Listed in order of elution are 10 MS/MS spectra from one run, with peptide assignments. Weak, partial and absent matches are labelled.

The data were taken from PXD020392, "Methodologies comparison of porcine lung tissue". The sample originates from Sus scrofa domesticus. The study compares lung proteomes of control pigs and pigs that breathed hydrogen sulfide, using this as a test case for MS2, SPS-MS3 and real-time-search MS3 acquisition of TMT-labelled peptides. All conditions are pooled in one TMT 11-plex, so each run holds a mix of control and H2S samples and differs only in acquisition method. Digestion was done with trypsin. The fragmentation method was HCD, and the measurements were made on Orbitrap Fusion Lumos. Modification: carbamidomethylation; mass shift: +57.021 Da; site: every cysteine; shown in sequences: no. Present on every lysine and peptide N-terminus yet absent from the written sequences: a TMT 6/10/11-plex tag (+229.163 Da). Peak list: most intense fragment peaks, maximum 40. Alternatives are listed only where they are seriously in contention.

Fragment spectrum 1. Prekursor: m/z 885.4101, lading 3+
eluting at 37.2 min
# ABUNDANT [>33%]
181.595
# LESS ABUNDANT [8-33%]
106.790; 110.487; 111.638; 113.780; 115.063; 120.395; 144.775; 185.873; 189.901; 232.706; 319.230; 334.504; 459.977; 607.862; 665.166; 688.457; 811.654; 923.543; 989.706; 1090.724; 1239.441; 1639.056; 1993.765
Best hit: no peptide assigned

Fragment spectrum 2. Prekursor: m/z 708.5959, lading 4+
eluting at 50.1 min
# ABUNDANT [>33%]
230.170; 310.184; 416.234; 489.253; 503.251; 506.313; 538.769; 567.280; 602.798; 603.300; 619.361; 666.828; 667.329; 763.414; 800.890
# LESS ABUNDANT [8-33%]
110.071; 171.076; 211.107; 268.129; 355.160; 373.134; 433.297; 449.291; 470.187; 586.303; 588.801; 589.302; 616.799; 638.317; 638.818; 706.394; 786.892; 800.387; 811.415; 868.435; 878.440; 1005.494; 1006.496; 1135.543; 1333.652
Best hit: unidentified

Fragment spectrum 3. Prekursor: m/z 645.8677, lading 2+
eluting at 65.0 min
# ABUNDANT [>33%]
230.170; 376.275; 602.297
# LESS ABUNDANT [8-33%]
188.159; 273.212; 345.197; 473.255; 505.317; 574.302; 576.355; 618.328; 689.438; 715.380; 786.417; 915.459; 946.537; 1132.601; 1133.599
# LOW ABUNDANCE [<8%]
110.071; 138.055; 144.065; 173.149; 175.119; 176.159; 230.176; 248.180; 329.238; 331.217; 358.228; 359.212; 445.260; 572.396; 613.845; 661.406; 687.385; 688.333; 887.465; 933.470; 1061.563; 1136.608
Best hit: DQELAEK [high, 95%]
Formula: C50[13C]8H97N11[15N]2O19
Calculated monoisotopic mass: 1289.7233 Da
Fragment matches: 376.275 = y1; 505.317 = y2; 576.355 = y3; 689.438 = y4; 946.537 = y6; 345.197 = b1; 473.255 = b2; 602.297 = b3; 715.380 = b4; 786.417 = b5; 915.459 = b6; 445.260 = a2; 574.302 = a3; 687.385 = a4; 887.465 = a6; 230.170 = cleaved tag

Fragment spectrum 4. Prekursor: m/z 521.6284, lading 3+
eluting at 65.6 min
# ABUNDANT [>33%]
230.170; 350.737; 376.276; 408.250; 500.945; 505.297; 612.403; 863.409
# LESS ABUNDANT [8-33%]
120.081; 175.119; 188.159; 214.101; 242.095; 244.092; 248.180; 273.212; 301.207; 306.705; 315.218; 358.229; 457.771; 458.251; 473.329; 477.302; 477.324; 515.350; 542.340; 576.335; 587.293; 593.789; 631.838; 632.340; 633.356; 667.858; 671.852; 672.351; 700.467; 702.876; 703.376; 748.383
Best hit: unassigned

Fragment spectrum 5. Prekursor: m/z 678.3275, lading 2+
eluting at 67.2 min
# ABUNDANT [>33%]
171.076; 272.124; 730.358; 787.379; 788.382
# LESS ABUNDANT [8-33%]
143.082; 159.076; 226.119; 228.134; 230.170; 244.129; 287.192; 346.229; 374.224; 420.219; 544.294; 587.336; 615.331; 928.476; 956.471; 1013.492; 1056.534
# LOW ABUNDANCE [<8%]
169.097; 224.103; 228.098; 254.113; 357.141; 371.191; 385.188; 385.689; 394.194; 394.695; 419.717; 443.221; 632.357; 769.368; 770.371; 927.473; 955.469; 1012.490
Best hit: not identified

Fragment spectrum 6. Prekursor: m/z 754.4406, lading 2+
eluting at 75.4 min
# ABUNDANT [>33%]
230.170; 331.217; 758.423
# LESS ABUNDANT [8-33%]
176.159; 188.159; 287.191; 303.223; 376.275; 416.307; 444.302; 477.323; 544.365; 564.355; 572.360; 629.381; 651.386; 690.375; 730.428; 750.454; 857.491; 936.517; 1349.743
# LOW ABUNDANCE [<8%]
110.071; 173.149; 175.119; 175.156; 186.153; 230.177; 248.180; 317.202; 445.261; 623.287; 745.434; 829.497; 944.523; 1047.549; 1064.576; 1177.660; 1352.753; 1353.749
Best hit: SQLSLADSTK [high, 90%]
Formula: C59[13C]8H116N14[15N]2O22
Calculated monoisotopic mass: 1506.8659 Da
Fragment matches: 376.275 = y1; 477.323 = y2; 564.355 = y3; 317.202 = b1; 445.261 = b2; 829.497 = b6; 944.523 = b7; 745.434 = precursor-18^2; 230.170 = cleaved tag

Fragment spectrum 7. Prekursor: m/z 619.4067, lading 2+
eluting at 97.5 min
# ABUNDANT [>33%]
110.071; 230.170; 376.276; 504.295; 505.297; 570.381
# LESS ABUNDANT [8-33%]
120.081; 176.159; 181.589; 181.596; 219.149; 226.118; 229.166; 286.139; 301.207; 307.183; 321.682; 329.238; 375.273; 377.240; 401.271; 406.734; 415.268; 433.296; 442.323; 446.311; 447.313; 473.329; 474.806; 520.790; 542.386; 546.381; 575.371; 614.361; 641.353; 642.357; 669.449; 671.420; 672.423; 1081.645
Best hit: no peptide assigned

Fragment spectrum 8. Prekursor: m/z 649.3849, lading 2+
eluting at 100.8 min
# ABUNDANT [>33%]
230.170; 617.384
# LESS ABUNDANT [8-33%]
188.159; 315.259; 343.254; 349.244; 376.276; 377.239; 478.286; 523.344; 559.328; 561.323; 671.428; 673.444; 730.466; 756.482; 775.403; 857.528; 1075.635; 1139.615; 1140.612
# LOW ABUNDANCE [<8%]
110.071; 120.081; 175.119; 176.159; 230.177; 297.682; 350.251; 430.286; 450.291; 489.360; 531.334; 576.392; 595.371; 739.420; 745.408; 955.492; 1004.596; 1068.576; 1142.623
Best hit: FTM(+15.99)PSLK [high, 95%]
Formula: C54[13C]8H102N10[15N]2O15S
Calculated monoisotopic mass: 1296.7517 Da
Fragment matches: 376.276 = y1; 489.360 = y2; 576.392 = y3; 673.444 = y4; 377.239 = b1; 478.286 = b2; 756.482 = y5-64; 857.528 = y6-64; 561.323 = b3-64; 745.408 = b5-64; 349.244 = a1; 450.291 = a2; 617.384 = precursor-64^2; 120.081 = immonium F; 230.170 = cleaved tag
Another precursor seems to contribute: LSETDFK (2+), giving 430.286 = b2; 523.344 = y2; 559.328 = b3; 739.420 = y4; 775.403 = b5; 955.492 = y6

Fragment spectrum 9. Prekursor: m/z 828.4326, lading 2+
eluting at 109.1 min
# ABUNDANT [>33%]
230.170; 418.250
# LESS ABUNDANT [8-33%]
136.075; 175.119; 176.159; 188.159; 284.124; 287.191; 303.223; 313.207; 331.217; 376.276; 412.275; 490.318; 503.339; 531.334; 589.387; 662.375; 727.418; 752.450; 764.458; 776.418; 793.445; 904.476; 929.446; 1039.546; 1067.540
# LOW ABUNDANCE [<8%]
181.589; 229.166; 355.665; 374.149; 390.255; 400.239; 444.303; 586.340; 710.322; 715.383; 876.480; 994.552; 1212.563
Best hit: TLPADVQNYYSR [moderate, 70%]
Fragment matches: 175.119 = y1; 929.446 = y7; 1212.563 = y10; 331.217 = b1; 444.303 = b2; 727.418 = b5; 303.223 = a1; 136.075 = immonium Y; 230.170 = cleaved tag

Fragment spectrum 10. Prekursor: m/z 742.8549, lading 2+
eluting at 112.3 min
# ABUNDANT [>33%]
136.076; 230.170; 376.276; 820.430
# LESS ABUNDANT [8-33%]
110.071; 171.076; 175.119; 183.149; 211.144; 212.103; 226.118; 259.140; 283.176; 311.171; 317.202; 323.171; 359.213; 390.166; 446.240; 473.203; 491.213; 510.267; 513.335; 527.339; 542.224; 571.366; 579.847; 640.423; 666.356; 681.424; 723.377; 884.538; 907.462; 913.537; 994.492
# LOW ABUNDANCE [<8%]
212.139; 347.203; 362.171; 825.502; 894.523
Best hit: unassigned